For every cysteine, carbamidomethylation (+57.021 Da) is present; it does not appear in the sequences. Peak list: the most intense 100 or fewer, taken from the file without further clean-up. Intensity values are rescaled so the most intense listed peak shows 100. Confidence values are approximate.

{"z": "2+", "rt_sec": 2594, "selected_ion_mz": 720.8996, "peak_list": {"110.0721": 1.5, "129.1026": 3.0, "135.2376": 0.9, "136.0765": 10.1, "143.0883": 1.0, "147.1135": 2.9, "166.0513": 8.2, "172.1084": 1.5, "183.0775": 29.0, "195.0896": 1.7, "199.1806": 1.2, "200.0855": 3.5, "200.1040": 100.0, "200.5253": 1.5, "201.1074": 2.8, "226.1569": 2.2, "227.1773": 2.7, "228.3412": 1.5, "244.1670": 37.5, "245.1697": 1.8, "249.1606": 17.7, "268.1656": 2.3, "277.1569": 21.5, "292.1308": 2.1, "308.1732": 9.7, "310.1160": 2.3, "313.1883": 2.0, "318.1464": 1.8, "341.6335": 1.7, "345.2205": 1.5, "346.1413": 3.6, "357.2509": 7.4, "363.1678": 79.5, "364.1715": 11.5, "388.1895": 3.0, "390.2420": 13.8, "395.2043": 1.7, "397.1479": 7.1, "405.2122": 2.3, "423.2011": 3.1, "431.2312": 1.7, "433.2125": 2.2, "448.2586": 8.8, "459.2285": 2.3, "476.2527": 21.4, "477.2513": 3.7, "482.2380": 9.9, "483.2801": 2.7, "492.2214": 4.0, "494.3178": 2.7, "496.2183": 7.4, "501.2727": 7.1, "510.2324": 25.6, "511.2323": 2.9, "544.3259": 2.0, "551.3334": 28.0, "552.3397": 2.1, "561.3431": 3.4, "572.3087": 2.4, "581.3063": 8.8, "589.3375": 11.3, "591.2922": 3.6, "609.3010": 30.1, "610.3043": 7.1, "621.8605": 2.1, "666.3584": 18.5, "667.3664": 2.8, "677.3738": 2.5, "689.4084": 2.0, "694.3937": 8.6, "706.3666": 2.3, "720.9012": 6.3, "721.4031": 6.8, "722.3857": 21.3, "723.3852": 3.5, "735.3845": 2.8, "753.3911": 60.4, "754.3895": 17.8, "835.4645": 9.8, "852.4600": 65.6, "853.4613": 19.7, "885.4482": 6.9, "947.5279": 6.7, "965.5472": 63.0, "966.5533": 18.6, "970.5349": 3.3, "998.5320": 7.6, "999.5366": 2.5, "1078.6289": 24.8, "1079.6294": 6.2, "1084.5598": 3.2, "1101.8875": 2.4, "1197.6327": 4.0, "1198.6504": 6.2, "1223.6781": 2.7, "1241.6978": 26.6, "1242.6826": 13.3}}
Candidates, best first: {"AQYLLVSN[Deamidated]GHLPK": "99%"}
Modified residues: deamidation on N8 | Chemical formula: C66H105N17O19 | Mass error: +5.1 ppm | Backbone bonds with an ion: 10 of 12 | Protein match: Leucine-rich repeats and immunoglobulin-like domains protein 1 (LRIG1, Q96JA1) | Protein positions: 1052-1064 | Taxon: Homo sapiens | Order taken from the database: A1-Q2, G9-H10
What each peak is:
mz,ion
147.1135,y1
244.1670,y2
357.2509,y3
551.3334,y5
666.3584,y6
753.3911,y7
852.4600,y8
965.5472,y9
483.2801,y9++
1078.6289,y10
1241.6978,y11
200.1040,b2
363.1678,b3
476.2527,b4
589.3375,b5
1197.6327,b11
129.1026,y1-H2O
226.1569,y2-H2O
735.3845,y7-H2O
947.5279,y9-H2O
1223.6781,y11-H2O
183.0775,b2-NH3
346.1413,b3-NH3
459.2285,b4-NH3
572.3087,b5-NH3
172.1084,a2
448.2586,a4
561.3431,a5
720.9012,p++
195.0896,int GH
199.1806,int LL-CO
227.1773,int LL
249.1606,int YL-CO
277.1569,int YL
292.1308,int QY
308.1732,int GHL
310.1160,int N[Deamidated]GH
390.2420,int YLL
397.1479,int SN[Deamidated]GH
405.2122,int QYL
423.2011,int N[Deamidated]GHL
110.0721,Imm-H
136.0765,Imm-Y
201.1074,b2 13C
245.1697,y2 13C
364.1715,b3 13C
477.2513,b4 13C
552.3397,y5 13C
667.3664,y6 13C
721.4031,p++ 13C
754.3895,y7 13C
853.4613,y8 13C
966.5533,y9 13C
1079.6294,y10 13C

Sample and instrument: Source organism: Homo sapiens. Fragmentation mode: HCD.